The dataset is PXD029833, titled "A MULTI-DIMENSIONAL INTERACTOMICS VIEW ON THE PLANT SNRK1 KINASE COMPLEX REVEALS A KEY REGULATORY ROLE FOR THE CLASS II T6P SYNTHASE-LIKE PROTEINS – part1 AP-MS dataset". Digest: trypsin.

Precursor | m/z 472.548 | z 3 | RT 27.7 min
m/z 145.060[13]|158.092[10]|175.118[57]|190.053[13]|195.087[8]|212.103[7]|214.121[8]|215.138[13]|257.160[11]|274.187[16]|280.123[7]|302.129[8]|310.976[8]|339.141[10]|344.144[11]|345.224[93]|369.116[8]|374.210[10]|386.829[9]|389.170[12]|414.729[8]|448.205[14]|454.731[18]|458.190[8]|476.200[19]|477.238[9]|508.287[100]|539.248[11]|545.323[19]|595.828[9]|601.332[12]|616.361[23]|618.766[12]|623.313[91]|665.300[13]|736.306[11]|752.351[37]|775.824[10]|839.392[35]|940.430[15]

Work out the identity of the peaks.
175.12 (y1), 274.19 (y2), 345.22 (y3), 508.29 (y4), 623.31 (y5), 752.35 (y6), 839.39 (y7), 940.43 (y8), 539.25 (y9++), 145.06 (b2), 339.14 (b4), 476.20 (b5), 158.09 (y1-NH3), 257.16 (y2-NH3), 458.19 (b5-H2O), 280.12 (b6-H2O++), 448.21 (a5), 195.09 (internal-GH), 389.17 (internal-GGHH)

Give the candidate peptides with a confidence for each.
SGGHHTSEDYAVR (very strong)

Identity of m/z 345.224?
Ion: y3. m/z: 345.224. Corresponds to the last 3 residues (AVR), charge 1+.

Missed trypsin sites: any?
No.